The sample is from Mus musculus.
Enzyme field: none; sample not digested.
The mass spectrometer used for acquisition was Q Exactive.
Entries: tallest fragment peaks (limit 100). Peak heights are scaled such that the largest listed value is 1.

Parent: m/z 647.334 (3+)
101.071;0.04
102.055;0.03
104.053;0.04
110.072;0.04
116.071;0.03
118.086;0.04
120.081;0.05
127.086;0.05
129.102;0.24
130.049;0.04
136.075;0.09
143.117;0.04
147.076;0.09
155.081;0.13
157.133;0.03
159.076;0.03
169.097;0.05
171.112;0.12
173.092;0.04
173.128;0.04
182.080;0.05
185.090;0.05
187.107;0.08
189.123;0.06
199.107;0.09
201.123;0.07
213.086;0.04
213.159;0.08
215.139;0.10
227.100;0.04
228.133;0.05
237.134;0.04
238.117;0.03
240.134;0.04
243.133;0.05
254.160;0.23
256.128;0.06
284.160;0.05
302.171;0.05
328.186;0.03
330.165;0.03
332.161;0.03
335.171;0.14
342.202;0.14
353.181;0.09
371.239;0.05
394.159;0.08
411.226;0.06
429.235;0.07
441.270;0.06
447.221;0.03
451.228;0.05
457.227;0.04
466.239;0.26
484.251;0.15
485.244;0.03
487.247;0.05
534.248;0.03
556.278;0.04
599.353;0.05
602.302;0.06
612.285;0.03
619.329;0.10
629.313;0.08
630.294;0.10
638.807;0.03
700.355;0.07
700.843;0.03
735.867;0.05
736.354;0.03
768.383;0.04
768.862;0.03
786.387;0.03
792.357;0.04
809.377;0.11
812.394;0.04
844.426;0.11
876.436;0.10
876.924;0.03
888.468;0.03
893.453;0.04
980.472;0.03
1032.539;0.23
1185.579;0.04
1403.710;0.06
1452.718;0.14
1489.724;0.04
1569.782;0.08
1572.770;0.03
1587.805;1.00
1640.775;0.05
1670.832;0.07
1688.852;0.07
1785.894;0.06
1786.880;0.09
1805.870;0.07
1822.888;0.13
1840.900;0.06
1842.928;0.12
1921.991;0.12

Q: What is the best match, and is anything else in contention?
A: PGPTPSGTNVGSSGRSPSKAV (0.99)

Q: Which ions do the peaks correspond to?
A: y17 = 1587.81; y11 = 1032.54; b4-H2O = 335.17; b2 = 155.08; b20 = 1822.89; y20 = 1842.93; y2-H2O = 171.11; b9 = 809.38; b19++ = 876.44; b4 = 353.18; y17-H2O = 1569.78; y18 = 1688.85; b20-NH3 = 1805.87; y18-H2O = 1670.83; internal-GPT = 256.13; y2 = 189.12; y19 = 1785.89; y15 = 1403.71; a2 = 127.09; b9-NH3 = 792.36; b18++ = 812.39; y19++ = 893.45; y1 = 118.09; internal-GPT-H2O = 238.12

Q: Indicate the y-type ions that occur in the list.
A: y1, y2, y11, y15, y17, y18, y19 and y20.

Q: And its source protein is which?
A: Protein transport protein Sec61 subunit beta (Sec61b, Q9CQS8), residues 2 to 22.

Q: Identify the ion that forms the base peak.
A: Assignment for m/z 1587.805: y17, i.e. the last 17 residues (PSGTNVGSSGRSPSKAV), charge 1+.